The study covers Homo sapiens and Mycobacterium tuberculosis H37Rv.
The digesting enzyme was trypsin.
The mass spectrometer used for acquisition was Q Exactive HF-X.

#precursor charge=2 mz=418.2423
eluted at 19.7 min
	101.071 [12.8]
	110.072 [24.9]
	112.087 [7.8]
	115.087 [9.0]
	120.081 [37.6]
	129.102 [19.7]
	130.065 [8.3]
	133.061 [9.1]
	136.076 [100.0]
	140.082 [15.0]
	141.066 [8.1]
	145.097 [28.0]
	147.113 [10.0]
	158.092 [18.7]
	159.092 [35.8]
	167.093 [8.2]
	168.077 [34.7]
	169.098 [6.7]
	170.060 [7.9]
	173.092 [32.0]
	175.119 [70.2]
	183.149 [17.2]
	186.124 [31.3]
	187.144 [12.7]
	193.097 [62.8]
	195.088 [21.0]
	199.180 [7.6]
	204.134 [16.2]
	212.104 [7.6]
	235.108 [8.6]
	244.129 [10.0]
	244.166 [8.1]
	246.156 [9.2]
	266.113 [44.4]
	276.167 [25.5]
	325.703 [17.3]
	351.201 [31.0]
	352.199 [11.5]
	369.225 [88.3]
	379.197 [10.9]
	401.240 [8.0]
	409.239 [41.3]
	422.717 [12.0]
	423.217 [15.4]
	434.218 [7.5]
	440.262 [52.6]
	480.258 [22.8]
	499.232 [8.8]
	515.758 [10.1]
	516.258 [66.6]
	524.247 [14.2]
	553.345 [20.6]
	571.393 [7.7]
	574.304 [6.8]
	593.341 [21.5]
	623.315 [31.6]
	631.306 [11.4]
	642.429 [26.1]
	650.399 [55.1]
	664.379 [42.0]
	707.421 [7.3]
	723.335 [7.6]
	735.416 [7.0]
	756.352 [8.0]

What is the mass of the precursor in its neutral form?
834.470 Da [(m/z − 1.00728) × 2].

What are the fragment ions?
- 175.119: y1
- 369.225: y3
- 440.262: y4
- 553.345: y5
- 650.399: y6
- 325.703: y6^2
- 707.421: y7
- 352.199: y3-NH3
- 168.077: b2-H2O
- 266.113: b3-NH3
- 379.197: b4-NH3
- 101.071: a1
- 158.092: a2
- 409.239: parent-H2O^2
- 112.087: Imm-R-NH3

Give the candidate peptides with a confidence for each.
1. QGPLAPPR: 99%

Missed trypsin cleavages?
The peptide contains none.

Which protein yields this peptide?
Serine/threonine-protein kinase PknE (pknE, P9WI77, Mycobacterium tuberculosis), residues 108 to 115.